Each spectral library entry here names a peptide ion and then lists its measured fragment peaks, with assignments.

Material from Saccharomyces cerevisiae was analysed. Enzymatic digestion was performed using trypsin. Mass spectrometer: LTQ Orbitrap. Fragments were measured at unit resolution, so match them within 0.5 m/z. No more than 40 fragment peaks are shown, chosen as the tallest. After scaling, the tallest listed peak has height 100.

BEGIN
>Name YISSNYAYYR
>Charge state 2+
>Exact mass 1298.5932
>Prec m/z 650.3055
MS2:
(249.10) 18 a2+
(277.17) 12 b2+
(338.21) 7 y2+
(501.30) 11 y3+
(512.40) 3 y8++
(572.37) 12 y4+
(578.42) 3
(613.83) 4
(614.68) 4
(621.29) 4
(622.42) 3
(623.58) 5
(626.68) 5
(627.59) 3
(628.67) 7
(629.85) 6
(630.86) 4
(631.78) 4
(632.53) 25
(633.58) 9
(634.46) 6
(635.51) 8
(636.31) 5
(637.41) 8
(638.20) 6
(638.84) 6
(639.66) 8
(640.57) 7
(641.27) 34 precursor-H2O++
(642.02) 19
(710.33) 4 b6-H2O+
(711.33) 4
(728.32) 4 b6+
(735.39) 9 y5+
(782.33) 4 b7-NH3+
(849.58) 5
(936.47) 8 y7+
(937.54) 3 y7+ iso1
(1023.59) 100 y8+
(1024.54) 33 y8+ iso1
END
Reliability: very strong